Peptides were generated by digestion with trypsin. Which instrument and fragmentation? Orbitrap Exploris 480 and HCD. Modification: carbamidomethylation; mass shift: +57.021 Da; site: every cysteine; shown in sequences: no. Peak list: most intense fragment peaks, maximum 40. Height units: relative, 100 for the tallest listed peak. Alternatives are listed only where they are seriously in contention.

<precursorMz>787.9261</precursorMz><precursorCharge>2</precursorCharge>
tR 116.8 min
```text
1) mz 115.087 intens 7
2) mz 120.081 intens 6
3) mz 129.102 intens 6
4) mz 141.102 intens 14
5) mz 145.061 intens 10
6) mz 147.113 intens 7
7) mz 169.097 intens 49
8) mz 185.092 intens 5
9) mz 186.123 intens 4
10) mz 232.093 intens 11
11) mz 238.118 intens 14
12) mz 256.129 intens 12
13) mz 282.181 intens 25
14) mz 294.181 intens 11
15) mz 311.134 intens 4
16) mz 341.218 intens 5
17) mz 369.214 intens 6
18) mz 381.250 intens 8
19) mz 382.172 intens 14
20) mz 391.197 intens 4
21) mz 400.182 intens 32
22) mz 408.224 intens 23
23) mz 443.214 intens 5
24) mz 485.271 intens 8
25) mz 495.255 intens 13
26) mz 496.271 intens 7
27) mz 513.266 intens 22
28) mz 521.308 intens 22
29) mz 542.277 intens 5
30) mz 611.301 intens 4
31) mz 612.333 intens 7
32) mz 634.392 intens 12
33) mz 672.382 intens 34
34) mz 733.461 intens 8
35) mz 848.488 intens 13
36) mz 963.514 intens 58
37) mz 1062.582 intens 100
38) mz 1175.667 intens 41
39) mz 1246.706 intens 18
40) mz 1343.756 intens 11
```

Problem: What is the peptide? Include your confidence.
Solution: SGSPAIVDDVILNFK
Match confidence: almost certain

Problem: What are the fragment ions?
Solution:
ion	m/z
y1 +K	147.113
y2 +F	294.181
y3 +N	408.224
y4 +L	521.308
y5 +I	634.392
y6 +V	733.461
y7 +D	848.488
y8 +D	963.514
y9 +V	1062.582
y10 +I	1175.667
y11 +A	1246.706
y12 +P	1343.756
y12++	672.382
b2 +SG	145.061
b3 +S	232.093
b5 +PA	400.182
b6 +I	513.266
b7 +V	612.333
y1-H2O	129.102
y3-NH3	391.197
b4-H2O	311.134
b5-H2O	382.172
b6-H2O	495.255
a6	485.271
internal-PA-CO	141.102
internal-PA	169.097
internal-SP	185.092
internal-SPA-H2O	238.118
internal-SPA	256.129
internal-PAI	282.181
internal-ILN	341.218
internal-SPAI	369.214
internal-PAIV	381.250
internal-IVDD	443.214
internal-PAIVDD	611.301
immonium F	120.081

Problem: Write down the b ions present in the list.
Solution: b2, b3, b5, b6 and b7.